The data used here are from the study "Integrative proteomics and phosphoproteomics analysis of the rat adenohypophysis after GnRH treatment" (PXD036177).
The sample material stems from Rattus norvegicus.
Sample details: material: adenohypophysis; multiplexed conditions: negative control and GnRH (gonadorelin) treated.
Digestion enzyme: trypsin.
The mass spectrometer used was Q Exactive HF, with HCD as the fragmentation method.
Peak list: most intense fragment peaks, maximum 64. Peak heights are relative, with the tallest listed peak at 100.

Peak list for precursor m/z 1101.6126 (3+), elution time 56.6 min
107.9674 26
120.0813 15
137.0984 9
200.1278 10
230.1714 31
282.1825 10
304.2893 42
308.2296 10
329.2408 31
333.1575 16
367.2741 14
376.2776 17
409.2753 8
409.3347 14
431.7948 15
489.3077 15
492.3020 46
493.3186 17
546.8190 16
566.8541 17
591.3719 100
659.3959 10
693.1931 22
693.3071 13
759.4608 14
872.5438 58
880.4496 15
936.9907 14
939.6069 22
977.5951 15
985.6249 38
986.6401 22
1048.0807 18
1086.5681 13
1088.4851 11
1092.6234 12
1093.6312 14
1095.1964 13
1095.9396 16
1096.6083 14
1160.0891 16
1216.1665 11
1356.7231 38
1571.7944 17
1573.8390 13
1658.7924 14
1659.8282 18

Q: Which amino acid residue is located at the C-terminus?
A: The residue is lysine (K).

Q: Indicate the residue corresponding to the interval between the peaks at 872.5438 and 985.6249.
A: The spacing comes out at 113.0811. That corresponds to leucine or isoleucine (L/I), residue mass 113.0841.

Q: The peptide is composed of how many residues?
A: It contains 23 residues.

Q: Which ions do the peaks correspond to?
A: 120.08 [Imm-F] | 230.17 [intact tag] | 282.18 [PAL internal] | 329.24 [b1] | 333.16 [FGQ internal] | 367.27 [y2 2+] | 376.28 [y1] | 431.79 [y3 2+] | 489.31 [y4 2+] | 492.30 [b2] | 546.82 [y5 2+] | 591.37 [b3] | 759.46 [b5] | 872.54 [b6] | 880.45 [y11 2+] | 936.99 [y12 2+] | 977.60 [y4] | 985.62 [b7] | 1092.62 [y5] | 1093.63 [y5 M+1] | 1095.94 [p-NH3 3+] | 1356.72 [y20 2+] | 1571.79 [y9]

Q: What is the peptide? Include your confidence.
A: [+229.1629]-VYVPALIFGQLLTSSNYDDDEK[+229.1629]K[+229.1629], 99%

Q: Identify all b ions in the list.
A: b1, b2, b3, b5, b6 and b7.

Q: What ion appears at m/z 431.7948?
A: m/z 431.7948 is assigned as y3 2+, that is, the last 3 residues (EKK), charge 2+.